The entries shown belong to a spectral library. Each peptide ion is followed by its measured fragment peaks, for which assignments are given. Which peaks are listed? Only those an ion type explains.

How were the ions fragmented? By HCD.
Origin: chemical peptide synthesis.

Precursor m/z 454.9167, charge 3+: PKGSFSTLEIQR
120.081 ... 517 [imm F]
158.092 ... 48 [y1-NH3]
175.119 ... 379 [y1]
187.144 ... 119 [TL-CO internal]
197.128 ... 98 [TL-H2O internal]
207.113 ... 40 [SF-CO internal]
215.139 ... 145 [TL internal]
225.121 ... 46 [LE-H2O internal]
226.155 ... 155 [b2]
235.107 ... 46 [SF internal]
242.150 ... 57 [IQ internal]
243.133 ... 77 [LE internal]
273.157 ... 44 [y4++]
286.151 ... 256 [y2-NH3]
303.177 ... 216 [y2]
399.233 ... 56 [y3-NH3]
416.261 ... 557 [y3]
489.282 ... 49 [a5]
517.278 ... 49 [b5]
527.293 ... 179 [y4-H2O]
545.304 ... 999 [y4]
658.388 ... 355 [y5]
687.347 ... 71 [b7-H2O]
705.355 ... 84 [b7]
759.436 ... 86 [y6]
Assignment confidence: confident, 99%